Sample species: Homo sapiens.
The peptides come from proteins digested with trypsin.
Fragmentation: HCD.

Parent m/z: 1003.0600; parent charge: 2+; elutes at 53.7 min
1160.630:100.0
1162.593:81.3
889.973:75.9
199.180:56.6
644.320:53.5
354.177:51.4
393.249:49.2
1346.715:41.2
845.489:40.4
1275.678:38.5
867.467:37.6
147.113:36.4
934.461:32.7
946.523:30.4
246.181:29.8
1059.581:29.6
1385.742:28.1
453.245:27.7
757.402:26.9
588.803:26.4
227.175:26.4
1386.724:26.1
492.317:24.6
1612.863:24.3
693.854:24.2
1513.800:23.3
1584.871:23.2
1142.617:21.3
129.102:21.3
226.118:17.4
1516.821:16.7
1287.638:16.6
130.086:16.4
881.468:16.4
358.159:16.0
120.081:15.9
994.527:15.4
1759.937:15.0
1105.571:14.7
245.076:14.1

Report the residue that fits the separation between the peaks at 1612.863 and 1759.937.
The residue matching the gap of 147.074 is phenylalanine (F), residue mass 147.068.

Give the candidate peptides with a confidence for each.
1) ILPSYRDTITPQQVFVK: very high

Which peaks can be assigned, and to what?
1160.630 is b(10), 889.973 is y(15) 2+, 199.180 is a(2), 354.177 is internal PQQ, 393.249 is y(3), 845.489 is y(7), 147.113 is y(1), 246.181 is y(2), 1059.581 is b(9), 1385.742 is b(12), 453.245 is internal PQQV, 757.402 is b(13) 2+, 227.175 is b(2), 492.317 is y(4), 1612.863 is b(14), 1513.800 is b(13), 1584.871 is a(14), 1142.617 is b(10)-H2O, 129.102 is y(1)-H2O, 226.118 is internal PQ, 130.086 is y(1)-NH3, 881.468 is y(15)-NH3 2+, 120.081 is immonium F, 1759.937 is b(15)

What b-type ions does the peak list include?
b2, b9, b10, b12, b13, b14 and b15.